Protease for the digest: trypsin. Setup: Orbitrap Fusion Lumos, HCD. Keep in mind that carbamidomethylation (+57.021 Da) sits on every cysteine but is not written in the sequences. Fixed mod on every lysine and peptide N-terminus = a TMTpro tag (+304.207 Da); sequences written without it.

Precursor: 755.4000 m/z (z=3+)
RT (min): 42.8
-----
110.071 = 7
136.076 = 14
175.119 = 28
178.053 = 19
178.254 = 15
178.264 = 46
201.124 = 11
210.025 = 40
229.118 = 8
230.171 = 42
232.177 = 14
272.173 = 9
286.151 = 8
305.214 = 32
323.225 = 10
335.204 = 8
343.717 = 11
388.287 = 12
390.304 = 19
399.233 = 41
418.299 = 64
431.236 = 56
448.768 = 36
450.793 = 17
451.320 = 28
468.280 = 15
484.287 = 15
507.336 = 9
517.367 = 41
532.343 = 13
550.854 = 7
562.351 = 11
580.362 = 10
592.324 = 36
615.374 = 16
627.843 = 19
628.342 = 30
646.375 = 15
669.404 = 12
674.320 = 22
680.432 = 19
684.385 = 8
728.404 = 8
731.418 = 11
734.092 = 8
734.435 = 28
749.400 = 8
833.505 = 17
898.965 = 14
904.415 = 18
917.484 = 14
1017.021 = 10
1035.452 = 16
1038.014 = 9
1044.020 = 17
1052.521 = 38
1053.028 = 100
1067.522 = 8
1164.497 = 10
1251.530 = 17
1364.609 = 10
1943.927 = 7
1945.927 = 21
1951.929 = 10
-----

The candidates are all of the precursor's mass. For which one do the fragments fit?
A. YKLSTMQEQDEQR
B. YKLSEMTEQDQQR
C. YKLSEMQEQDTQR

Select B (YKLSEMTEQDQQR). Ion matches (b and y): 9 for A, 16 for B and 12 for C.

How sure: secure
Annotated peaks: y1 +R at 175.119 | y3 +QQ at 431.236 | y5 +QD at 674.320 | y7 +TE at 904.415 | y8 +M at 1035.452 | y9 +E at 1164.497 | y10 +S at 1251.530 | y11 +L at 1364.609 | y12(2+) +K at 898.965 | b1 +Y at 468.280 | b2(2+) +K at 450.793 | b3(2+) +L at 507.336 | b4(2+) +S at 550.854 | b5(2+) +E at 615.374 | b7(2+) +MT at 731.418 | b10(2+) +EQD at 917.484 | y2-17 at 286.151 | p-18(3+) at 749.400 | Y immonium at 136.076 | intact tag at 305.214